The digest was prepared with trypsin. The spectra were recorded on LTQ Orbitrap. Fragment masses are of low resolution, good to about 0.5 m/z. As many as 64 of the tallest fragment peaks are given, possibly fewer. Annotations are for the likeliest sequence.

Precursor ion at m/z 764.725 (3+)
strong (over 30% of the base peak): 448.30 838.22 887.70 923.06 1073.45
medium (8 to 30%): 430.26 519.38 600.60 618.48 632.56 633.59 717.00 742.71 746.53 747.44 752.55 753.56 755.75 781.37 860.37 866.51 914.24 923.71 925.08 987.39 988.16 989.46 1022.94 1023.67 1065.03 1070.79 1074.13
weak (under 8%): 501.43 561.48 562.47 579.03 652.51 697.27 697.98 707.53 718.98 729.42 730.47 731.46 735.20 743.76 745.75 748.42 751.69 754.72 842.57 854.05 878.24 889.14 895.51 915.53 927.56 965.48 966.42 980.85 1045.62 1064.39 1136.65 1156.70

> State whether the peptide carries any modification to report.
No modifications to list.

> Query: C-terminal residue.
K = lysine.

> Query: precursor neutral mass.
2291.153 Da, where the mass equals 3 times (m/z − 1.00728).

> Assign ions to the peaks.
448.30: y4+
519.38: y5+ +A
618.48: y6+ +V
731.46: y7+ +L
860.37: y8+ +E
989.46: y9+ +E
1136.65: y10+ +F
854.05: y15++
915.53: b8+
1156.70: b10+ +QI
579.03: b10++
652.51: b11++ +F
717.00: b12++ +E
781.37: b13++ +E
838.22: b14++ +L
887.70: b15++ +V
923.06: b16++ +A
987.39: b17++ +E
1073.45: b19++ +AT
842.57: y8-H2O+
914.24: b16-H2O++
430.26: y4-H2O+ or a4+
1022.94: b18++ or y18-H2O++

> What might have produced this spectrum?
TKVEQEEAQIFEELVAEATK
Confidence in the match: 0.99

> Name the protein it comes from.
DnaJ-like protein 1 (DJP1, P40564), residues 408 to 427.

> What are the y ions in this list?
y4, y5, y6, y7, y8, y9, y10 and y15.

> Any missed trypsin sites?
Count: 1. Location: after K2.